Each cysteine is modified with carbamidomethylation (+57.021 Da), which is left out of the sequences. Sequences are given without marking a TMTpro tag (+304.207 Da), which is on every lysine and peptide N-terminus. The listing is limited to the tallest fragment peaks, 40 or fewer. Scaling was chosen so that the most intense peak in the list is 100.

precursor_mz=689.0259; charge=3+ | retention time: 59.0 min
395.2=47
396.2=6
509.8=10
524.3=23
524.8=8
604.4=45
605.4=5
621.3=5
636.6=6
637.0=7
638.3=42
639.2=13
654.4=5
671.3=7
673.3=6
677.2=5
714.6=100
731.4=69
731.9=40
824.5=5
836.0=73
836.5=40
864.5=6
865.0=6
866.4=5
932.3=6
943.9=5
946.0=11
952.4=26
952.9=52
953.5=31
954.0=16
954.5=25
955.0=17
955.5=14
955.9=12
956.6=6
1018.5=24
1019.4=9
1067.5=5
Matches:
1. ALDSLSRPPADQDGYR: 0.99
PTMs: only the fixed ones; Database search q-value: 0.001; Taxon: Streptomyces formicae; Cleavage: one end was not made by the enzyme; Residues whose order the peaks leave open: A1-D3, S4-R7, A10-D11, Q12-D13
Fragment matches: 395.2 y3; 396.2 y3 iso1; 509.8 y9^2; 524.3 b7^2; 604.4 b3; 605.4 b3 iso1; 638.3 y5; 639.2 y5 iso1; 673.3 b4-H2O; 714.6 b11^2; 731.4 y13^2; 824.5 y7; 836.0 b13^2; 864.5 b14^2; 946.0 b15^2; 1018.5 y9; 1019.4 y9 iso1

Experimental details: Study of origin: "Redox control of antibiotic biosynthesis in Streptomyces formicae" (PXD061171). Species sampled: Streptomyces formicae. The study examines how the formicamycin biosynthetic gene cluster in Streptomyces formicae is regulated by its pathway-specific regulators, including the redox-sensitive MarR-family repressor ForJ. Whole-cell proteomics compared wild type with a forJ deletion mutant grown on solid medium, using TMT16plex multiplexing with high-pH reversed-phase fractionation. Sample details: material: whole-cell biomass; medium: SFM agar; time: 5 days growth. The digesting enzyme was trypsin. Instrument: Orbitrap Eclipse, CID. Fragment masses are of low resolution, good to about 0.5 m/z.